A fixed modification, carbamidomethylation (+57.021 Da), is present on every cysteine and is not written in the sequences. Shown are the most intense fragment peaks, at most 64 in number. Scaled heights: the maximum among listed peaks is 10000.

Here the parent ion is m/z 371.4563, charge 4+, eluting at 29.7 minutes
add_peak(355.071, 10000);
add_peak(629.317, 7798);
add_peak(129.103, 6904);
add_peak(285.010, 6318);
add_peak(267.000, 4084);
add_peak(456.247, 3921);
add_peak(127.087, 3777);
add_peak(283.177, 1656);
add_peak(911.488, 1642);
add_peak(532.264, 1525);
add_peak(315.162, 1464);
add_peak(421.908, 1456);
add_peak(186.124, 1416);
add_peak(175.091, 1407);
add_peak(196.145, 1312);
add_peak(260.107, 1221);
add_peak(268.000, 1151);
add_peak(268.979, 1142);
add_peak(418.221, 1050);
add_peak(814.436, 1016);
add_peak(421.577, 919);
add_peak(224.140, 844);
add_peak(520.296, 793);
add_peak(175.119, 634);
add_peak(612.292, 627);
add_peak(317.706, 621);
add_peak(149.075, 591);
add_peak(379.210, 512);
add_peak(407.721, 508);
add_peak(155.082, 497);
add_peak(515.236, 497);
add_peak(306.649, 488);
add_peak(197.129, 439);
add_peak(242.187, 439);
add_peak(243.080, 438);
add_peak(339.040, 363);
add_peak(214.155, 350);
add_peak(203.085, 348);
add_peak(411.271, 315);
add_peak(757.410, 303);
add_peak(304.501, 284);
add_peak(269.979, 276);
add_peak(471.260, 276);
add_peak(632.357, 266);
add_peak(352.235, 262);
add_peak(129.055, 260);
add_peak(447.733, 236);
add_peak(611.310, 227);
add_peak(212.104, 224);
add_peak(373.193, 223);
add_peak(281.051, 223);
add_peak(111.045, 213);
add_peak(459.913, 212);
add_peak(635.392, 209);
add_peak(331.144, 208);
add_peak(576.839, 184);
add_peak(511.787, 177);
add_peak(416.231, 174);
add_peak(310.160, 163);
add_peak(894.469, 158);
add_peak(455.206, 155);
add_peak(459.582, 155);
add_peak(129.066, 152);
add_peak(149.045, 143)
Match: AMQLKPGKPNGWR [almost certain]
Mods: none; Elemental formula: C66H107N21O16S; Calculated mass: 1481.7925 Da; Matched intensity: 38%; Protein match: ADP-ribosylhydrolase ARH1 (ADPRH, P54922); Neutral mass: 1481.796 Da
Explained peaks: a2 175.091, y1 175.119, b2 203.085, internal-KPG 283.177, y8+++ 304.501, y5-NH3++ 306.649, y5++ 315.162, b3 331.144, internal-MQL 373.193, y6++ 379.210, y7++ 407.721, internal-KPGK 411.271, y3 418.221, y8-NH3++ 447.733, internal-PNGW 455.206, y8++ 456.247, y12+++ 471.260, y4-NH3 515.236, y9++ 520.296, y4 532.264, y10++ 576.839, y5-NH3 612.292, y5 629.317, y11-NH3++ 632.357, y6 757.410, y7 814.436, y8-NH3 894.469, y8 911.488

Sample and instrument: This sample is of Homo sapiens origin. Fragmentation was done with HCD.